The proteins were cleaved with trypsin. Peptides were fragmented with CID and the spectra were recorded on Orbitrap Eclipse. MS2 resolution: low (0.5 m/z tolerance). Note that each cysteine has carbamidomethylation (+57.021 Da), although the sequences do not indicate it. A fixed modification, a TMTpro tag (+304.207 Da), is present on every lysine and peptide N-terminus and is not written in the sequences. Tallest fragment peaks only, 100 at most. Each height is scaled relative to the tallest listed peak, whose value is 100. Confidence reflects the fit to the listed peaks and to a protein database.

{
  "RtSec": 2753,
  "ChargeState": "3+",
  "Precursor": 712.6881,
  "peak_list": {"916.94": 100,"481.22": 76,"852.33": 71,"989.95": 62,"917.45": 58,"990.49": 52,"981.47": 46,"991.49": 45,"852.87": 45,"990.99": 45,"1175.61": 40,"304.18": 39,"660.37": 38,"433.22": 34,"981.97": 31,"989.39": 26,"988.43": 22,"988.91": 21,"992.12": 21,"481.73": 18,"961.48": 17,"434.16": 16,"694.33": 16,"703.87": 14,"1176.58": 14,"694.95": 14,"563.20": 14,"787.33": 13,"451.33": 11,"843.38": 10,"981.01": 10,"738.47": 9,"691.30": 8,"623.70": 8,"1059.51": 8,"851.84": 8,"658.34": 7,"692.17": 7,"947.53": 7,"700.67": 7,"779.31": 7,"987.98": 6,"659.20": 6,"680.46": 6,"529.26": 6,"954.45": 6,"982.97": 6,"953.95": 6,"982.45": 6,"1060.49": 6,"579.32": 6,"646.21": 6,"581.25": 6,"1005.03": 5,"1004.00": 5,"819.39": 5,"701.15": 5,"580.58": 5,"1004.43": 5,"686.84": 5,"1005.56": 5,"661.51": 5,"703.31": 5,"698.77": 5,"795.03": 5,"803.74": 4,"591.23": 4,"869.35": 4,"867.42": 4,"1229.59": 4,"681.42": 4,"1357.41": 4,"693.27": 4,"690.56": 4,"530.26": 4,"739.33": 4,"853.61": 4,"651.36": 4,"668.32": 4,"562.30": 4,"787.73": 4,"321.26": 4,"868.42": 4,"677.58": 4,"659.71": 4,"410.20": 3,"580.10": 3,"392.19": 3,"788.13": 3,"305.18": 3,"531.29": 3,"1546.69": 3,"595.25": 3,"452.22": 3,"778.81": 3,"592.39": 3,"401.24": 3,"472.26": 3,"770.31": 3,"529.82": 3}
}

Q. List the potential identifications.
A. EEQQAGLDSGRLDEER [0.99]

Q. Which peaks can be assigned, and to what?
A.
| m/z | ion |
|---|---|
| 916.94 | b14^2+ |
| 481.22 | y8^2+ |
| 981.47 | b15^2+ |
| 852.87 | b13^2+ |
| 1175.61 | b8 |
| 304.18 | y2 |
| 660.37 | b10^2+ |
| 433.22 | y3 |
| 961.48 | y8 |
| 1176.58 | b8 isotope |
| 563.20 | b2 |
| 787.33 | y14^2+ |
| 738.47 | b11^2+ |
| 691.30 | b3 |
| 623.70 | y11^2+ |
| 1059.51 | y9-NH3 |
| 947.53 | b6 |
| 819.39 | b4 |
| 795.03 | b12^2+ |
| 1229.59 | y11-NH3 |

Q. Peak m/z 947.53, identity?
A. That's b6 at m/z 947.53, in other words the first 6 residues (EEQQAG), charge 1+.

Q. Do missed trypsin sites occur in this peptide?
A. 1 missed: after R11.

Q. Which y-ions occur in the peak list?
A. y2, y3, y8, y11 and y14.